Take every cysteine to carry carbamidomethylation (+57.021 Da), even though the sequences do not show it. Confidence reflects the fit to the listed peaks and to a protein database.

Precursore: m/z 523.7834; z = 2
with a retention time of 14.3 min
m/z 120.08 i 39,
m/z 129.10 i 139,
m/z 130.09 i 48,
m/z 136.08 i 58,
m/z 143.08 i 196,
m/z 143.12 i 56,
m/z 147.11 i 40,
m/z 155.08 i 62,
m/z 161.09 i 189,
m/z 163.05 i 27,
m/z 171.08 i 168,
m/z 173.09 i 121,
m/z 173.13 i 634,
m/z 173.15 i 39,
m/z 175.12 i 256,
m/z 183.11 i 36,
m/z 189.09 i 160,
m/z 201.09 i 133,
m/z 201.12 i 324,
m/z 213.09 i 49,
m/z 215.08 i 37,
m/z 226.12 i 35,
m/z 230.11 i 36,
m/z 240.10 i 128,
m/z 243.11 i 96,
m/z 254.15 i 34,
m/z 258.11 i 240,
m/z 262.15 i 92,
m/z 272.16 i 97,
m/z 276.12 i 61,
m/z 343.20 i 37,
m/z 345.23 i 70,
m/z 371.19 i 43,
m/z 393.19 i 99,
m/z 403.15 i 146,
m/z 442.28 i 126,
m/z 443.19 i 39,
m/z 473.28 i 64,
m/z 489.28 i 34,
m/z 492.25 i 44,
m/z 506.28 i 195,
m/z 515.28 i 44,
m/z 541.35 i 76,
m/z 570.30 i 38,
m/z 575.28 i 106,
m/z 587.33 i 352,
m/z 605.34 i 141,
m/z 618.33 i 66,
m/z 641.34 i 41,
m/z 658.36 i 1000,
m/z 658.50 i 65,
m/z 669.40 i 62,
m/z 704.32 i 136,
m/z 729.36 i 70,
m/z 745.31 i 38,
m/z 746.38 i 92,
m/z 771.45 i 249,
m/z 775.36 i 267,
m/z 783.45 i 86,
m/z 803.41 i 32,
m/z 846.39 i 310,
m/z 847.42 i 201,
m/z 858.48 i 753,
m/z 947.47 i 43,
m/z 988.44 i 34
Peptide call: STSIANQAVR (high)
PTMs: none
Molecular formula: C42H75N15O16
Theoretical neutral mass: 1045.5516 Da
Error: +0.6 ppm
Matched intensity: 56%
Precursor neutral mass: 1045.552 Da
Specificity: one end was not made by the enzyme
Order taken from the database: S1-T2, A8-V9
Assignments: 161.09 (a2) | 171.08 (b2-H2O) | 173.13 (int. SI-CO) | 175.12 (y1) | 183.11 (int. SI-H2O) | 189.09 (b2) | 201.12 (int. SI) | 243.11 (int. NQ) | 254.15 (int. SIA-H2O) | 258.11 (b3-H2O) | 272.16 (int. SIA) | 276.12 (b3) | 345.23 (y3) | 371.19 (b4-H2O) | 473.28 (y4) | 515.28 (p-NH3++) | 570.30 (y5-NH3) | 587.33 (y5) | 641.34 (y6-NH3) | 658.36 (y6) | 771.45 (y7) | 858.48 (y8)

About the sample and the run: This sample is of Homo sapiens origin. FFPE kidney sections; glomeruli laser-microdissected, heat-extracted in Tris/zwittergent, reduced (TCEP), alkylated, trypsin/LysC digested; nanoLC C18 80-min gradient, DDA on Orbitrap Exploris 480 or Q Exactive HF. Experimental condition: material: laser-microdissected glomeruli (FFPE kidney biopsy). Proteolytic enzyme: trypsin.